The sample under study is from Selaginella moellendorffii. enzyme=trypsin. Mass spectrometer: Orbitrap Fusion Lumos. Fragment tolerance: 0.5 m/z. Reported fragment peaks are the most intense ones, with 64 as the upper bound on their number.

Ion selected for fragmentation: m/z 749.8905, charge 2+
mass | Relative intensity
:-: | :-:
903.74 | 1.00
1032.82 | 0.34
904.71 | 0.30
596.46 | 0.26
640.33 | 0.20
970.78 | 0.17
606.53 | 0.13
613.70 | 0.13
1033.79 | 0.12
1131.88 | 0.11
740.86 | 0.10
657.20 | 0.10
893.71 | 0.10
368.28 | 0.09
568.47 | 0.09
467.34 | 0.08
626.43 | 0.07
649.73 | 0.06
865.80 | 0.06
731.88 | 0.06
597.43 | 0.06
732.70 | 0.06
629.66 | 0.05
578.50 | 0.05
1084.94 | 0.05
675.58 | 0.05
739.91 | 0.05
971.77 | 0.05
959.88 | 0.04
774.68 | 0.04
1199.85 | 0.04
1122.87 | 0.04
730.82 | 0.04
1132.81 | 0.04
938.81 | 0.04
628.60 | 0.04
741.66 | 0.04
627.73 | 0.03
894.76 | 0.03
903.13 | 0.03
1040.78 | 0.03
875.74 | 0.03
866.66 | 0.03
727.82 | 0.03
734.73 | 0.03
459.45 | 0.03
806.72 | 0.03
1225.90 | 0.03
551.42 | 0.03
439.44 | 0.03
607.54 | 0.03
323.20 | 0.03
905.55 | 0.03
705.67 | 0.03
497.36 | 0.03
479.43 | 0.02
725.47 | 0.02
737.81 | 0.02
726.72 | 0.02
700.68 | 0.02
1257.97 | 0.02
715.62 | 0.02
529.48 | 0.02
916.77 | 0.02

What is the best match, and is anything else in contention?
GYFVEPTVFANVR - 99%

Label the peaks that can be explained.
y8 903.74 | y9 1032.82 | y8 isotope 904.71 | b5 596.46 | y11++ 640.33 | y5 606.53 | y9 isotope 1033.79 | y10 1131.88 | precursor-H2O++ 740.86 | b8 893.71 | b3 368.28 | a5 568.47 | b4 467.34 | b5 isotope 597.43 | b5-H2O 578.50 | b6-H2O 675.58 | y10 isotope 1132.81 | b8 isotope 894.76 | b9 1040.78 | b8-H2O 875.74 | y4 459.45 | y7 806.72 | b11 1225.90 | a4 439.44 | y5 isotope 607.54 | y6 705.67

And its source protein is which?
Aldehyde dehydrogenase domain-containing protein (SELMODRAFT_272160, D8T5B3), residues 372 to 384; it is shared, with other genes numbering 1.

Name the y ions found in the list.
y4, y5, y6, y7, y8, y9, y10 and y11.

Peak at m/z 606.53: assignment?
m/z 606.53 is y5: the last 5 residues (FANVR), charge 1+.